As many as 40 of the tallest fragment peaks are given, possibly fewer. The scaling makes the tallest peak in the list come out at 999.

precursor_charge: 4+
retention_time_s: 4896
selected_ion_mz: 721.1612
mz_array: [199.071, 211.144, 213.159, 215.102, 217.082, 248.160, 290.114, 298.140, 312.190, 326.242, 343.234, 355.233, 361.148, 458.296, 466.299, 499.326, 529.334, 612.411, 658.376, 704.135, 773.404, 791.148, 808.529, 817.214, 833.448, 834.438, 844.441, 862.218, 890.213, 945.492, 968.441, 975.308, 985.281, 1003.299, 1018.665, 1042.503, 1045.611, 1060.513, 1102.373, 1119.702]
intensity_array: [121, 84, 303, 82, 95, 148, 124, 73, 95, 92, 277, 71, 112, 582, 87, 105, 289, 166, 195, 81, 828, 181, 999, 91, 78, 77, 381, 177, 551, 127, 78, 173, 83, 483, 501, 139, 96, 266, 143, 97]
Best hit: VIIAAAGGAAHLPGM[Oxidation]ISSETPLPVIGVPVK
Certainty: 0.90
Modifications: oxidation on M15
Formula: C131H221N33O37S
Precursor mass error: +0.3 ppm
Bond coverage: 9 of 29
Protein: Phosphoribosylaminoimidazole carboxylase (SMACR_02914, A0A8S9A0F3)
Protein's organism: Sordaria macrospora
Measured neutral mass: 2880.616 Da
Stretches of unproven order: V1-I2, A4-L12, P13-E19, P21-L22, P23-V24, G26-V27, P28-K30
Fragment annotation: [(343.234, "y3"), (499.326, "y5"), (612.411, "y6"), (808.529, "y8"), (1018.665, "y10"), (1119.702, "y11"), (213.159, "b2"), (326.242, "b3"), (1045.611, "b12"), (833.448, "y16-NH3++"), (312.190, "int. TPL"), (466.299, "int. PVIGV")]

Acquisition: Sample species: Sordaria macrospora. Sample details: strain: R19027 (wild type); genotype: wild type; genome: PRJNA391581; material: mycelium; time: 7 days; medium: BMM liquid medium; method: trypsin digestion, pH 8. Proteins were cut into peptides with trypsin.